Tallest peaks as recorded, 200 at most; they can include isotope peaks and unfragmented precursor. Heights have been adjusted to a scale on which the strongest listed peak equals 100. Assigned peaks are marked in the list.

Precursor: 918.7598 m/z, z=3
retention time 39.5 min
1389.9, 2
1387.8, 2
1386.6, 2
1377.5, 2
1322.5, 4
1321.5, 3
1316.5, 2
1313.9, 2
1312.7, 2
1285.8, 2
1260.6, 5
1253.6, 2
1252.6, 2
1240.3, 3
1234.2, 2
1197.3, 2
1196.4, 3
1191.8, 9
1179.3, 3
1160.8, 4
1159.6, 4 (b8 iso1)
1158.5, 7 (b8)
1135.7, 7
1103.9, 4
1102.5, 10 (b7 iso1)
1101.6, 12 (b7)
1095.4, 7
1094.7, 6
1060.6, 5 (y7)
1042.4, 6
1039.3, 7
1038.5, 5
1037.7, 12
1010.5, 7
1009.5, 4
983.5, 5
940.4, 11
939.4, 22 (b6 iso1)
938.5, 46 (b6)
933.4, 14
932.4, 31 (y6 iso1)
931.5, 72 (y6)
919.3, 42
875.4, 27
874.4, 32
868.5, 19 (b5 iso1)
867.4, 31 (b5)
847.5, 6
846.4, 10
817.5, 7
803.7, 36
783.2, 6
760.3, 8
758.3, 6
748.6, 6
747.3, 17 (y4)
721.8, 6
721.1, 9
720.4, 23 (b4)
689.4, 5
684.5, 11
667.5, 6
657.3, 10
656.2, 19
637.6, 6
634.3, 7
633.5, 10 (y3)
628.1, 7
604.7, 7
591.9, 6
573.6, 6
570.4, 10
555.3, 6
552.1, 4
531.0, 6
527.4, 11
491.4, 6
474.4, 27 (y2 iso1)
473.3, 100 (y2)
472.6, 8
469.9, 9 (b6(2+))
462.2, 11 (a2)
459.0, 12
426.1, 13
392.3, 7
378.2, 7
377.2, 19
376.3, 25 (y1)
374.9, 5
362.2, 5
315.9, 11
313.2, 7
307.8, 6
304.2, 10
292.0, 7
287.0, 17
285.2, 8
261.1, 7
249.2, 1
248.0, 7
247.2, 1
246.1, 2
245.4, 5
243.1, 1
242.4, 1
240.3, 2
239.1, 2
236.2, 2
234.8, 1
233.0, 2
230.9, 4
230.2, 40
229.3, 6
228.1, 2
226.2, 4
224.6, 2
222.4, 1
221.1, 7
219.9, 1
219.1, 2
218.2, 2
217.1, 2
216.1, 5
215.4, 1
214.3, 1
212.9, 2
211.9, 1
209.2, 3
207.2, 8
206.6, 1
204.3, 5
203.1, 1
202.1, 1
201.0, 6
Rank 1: [+229.1629]-M[+15.9949]ITEFAYGTGSC[+57.0215]MEPSNC[+57.0215]PK[+229.1629], probability 99%
Modifications: a TMT 6/10/11-plex tag on the N-terminus, oxidation on M1, carbamidomethylation on C12, carbamidomethylation on C18 and a TMT 6/10/11-plex tag on K20
Error: +0.0 ppm
Share of listed intensity explained: 38%
Bonds covered: 11 of 19
Measured neutral mass: 2753.258 Da

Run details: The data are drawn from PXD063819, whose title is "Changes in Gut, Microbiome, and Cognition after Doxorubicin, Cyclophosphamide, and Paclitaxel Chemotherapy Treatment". The biological source of the sample is Mus musculus. enzyme=trypsin. Note that the instrument was Orbitrap Eclipse. Fragment masses are of low resolution, good to about 0.5 m/z.